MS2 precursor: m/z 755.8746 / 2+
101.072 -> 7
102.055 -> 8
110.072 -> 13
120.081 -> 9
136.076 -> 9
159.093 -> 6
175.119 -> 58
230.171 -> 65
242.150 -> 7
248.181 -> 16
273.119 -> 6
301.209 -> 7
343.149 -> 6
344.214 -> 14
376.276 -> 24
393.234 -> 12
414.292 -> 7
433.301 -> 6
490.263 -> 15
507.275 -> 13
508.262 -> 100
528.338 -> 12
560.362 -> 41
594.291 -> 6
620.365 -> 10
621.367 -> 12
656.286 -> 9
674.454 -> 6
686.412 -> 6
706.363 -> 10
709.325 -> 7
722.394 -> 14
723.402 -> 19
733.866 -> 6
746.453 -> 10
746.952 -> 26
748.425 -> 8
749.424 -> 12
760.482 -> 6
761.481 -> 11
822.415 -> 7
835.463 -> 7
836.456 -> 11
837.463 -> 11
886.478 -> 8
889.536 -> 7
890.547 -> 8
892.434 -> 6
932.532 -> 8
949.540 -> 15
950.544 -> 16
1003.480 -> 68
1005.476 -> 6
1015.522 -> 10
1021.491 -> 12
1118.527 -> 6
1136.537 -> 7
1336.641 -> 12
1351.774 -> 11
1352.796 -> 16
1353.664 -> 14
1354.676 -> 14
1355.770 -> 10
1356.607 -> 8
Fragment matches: y1 +R = 175.119, y4 +SLD = 490.263, y8 = 1003.480, y9 +D = 1118.527, b1 +(tmt)-Y = 393.234, b2 +D = 508.262, b4 +PT = 706.363, b5 +W = 892.434, b6 +E = 1021.491, b9 +SLD = 1336.641, y2-NH3 = 273.119, imm E = 102.055, imm Y = 136.076, imm W = 159.093, whole tag = 230.171
Ranking:
1) (tmt)-YDPTWESLDR (prob. 99%)
Modifications: a TMT 6/10/11-plex tag on the N-terminus | Chemical formula: C65[13C]4H100N15[15N]O22 | Calculated monoisotopic mass: 1509.7303 Da | Share of listed intensity explained: 42% | Backbone bonds with an ion: 6 of 9 | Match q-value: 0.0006 | Protein: Plasma alpha-L-fucosidase (Fuca2, Q6AYS4) | Neutral mass: 1509.735 Da | Order not shown by the fragments: P3-T4, S7-D9

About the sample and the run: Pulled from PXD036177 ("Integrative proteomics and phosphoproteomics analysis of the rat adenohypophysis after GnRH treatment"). Origin (species): Rattus norvegicus. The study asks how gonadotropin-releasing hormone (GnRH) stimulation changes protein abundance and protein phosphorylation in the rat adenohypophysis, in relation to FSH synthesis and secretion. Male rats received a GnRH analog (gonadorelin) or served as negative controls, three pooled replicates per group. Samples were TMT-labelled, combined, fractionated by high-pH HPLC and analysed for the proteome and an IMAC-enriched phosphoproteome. Proteolysis was carried out with trypsin. For these measurements the instrument was Q Exactive HF and fragmentation was done by HCD.